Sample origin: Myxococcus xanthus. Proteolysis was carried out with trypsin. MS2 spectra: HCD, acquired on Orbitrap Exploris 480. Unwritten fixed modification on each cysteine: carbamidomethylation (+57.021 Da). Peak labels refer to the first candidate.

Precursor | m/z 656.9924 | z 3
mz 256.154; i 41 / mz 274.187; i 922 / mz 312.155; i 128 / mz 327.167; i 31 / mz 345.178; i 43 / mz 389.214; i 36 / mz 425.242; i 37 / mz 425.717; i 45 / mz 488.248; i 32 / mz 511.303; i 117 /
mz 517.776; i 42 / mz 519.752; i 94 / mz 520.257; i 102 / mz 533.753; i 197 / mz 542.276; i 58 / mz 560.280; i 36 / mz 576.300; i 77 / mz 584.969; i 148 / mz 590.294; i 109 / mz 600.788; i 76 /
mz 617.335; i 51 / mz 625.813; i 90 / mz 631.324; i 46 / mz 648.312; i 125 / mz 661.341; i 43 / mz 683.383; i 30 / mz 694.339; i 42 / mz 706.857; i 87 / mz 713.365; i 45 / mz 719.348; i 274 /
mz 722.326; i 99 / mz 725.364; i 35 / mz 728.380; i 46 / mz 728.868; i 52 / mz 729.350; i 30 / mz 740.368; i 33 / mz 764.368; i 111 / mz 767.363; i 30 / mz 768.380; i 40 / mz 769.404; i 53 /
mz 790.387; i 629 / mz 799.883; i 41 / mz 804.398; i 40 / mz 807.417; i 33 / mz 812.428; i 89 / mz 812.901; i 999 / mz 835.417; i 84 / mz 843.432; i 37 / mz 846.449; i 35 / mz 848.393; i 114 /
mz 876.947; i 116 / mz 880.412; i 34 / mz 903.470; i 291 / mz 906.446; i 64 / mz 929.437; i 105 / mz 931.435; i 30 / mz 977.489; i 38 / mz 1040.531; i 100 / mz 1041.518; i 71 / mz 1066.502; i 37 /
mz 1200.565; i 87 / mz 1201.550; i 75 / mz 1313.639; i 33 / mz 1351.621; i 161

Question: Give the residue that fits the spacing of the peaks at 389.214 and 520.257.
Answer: Here the gap is 131.043, a match for methionine (M) with its residue mass of 131.040.

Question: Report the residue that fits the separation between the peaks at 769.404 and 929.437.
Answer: Gap 160.033: cysteine (C) with carbamidomethylation, residue mass 160.031.

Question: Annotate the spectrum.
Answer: 274.187 y2, 389.214 y3, 520.257 y4, 648.312 y5, 719.348 y6, 790.387 y7, 903.470 y8, 1040.531 y9, 1200.565 y10, 600.788 y10 2+, 1313.639 y11, 706.857 y12 2+, 764.368 y13 2+, 812.901 y14 2+, 876.947 y15 2+, 584.969 y15 3+, 345.178 b3, 769.404 b7, 929.437 b8, 1066.502 b9, 533.753 b9 2+, 590.294 b10 2+, 625.813 b11 2+, 725.364 b13 2+, 848.393 b15 2+, 327.167 b3-H2O, 312.155 int(PDV), 425.242 int(PDVL), 722.326 int(PDVLCH)

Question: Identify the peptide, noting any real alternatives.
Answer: SEKPDVLCHLAAQMDVR (prob. 99%)